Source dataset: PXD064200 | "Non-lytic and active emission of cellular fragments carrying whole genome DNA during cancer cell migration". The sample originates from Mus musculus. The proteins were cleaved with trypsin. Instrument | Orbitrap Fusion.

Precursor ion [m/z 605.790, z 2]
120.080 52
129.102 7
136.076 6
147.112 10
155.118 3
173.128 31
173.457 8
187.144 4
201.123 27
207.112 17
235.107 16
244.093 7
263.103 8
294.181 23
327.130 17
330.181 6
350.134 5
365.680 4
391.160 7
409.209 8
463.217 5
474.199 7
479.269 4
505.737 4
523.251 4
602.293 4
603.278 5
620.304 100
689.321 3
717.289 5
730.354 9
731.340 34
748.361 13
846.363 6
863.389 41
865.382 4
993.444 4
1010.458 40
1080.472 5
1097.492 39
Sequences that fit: {"LSFDQPNDFK": "99%"}
Chemical formula: C55H79N13O18 | Theoretical neutral mass: 1209.5666 Da | Bonds covered: 9 of 9 | Protein match: Basement membrane-specific heparan sulfate proteoglycan core protein (Hspg2, Q05793) | Location: 542-551 | Neutral mass: 1209.565 Da | Residues the ladder does not order: none
Peak annotations: 147.112 y1, 294.181 y2, 409.209 y3, 523.251 y4, 620.304 y5, 748.361 y6, 863.389 y7, 1010.458 y8, 505.737 y8^2+, 1097.492 y9, 201.123 b2, 463.217 b4, 129.102 y1-H2O, 602.293 y5-H2O, 603.278 y5-NH3, 730.354 y6-H2O, 731.340 y6-NH3, 365.680 y6-H2O^2+, 846.363 y7-NH3, 1080.472 y9-NH3, 330.181 b3-H2O, 173.128 a2, 207.112 int. SF-CO, 235.107 int. SF, 244.093 int. DQ, 263.103 int. FD, 327.130 int. PND, 350.134 int. SFD, 391.160 int. FDQ, 474.199 int. PNDF, 120.080 immonium F